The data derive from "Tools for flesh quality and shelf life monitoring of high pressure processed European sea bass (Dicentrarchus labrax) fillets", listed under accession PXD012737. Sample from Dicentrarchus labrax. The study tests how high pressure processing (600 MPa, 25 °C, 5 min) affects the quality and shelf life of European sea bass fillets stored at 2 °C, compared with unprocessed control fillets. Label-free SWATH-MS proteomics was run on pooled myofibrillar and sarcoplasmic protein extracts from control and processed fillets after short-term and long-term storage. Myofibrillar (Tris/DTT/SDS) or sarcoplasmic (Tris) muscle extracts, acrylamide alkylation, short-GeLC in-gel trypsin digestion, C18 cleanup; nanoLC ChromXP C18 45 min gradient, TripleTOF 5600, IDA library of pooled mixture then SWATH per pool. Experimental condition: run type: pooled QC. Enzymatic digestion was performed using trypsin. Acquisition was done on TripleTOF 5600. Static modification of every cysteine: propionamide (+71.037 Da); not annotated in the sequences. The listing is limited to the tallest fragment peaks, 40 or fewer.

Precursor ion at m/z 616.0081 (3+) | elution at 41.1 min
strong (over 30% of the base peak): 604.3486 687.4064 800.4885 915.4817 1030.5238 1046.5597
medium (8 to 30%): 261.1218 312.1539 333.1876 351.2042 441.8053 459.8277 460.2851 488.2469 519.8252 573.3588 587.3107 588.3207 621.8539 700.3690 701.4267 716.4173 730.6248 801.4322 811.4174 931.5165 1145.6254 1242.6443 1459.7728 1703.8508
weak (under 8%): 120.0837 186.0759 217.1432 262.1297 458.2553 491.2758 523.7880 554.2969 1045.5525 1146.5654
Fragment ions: y4 at 460.2851 | y5 at 573.3588 | y6 at 687.4064 | y7 at 800.4885 | y8 at 931.5165 | y9 at 1046.5597 | y9^2 at 523.7880 | y10 at 1145.6254 | y11^2 at 621.8539 | b5 at 604.3486 | b6^2 at 351.2042 | b8 at 915.4817 | b8^2 at 458.2553 | b5-NH3 at 587.3107 | internal PVD at 312.1539 | Imm-F at 120.0837
Likeliest peptide: TKFNLPVDMLNLELAK, 0.99
PTMs: none; Calculated monoisotopic mass: 1845.0070 Da; Error: -2.5 ppm; Backbone bonds with an ion: 8 of 15; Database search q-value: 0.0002; Protein's organism: Dicentrarchus labrax; Neutral mass: 1845.002 Da; Order not fixed by the main ion series: T1-L5, E13-K16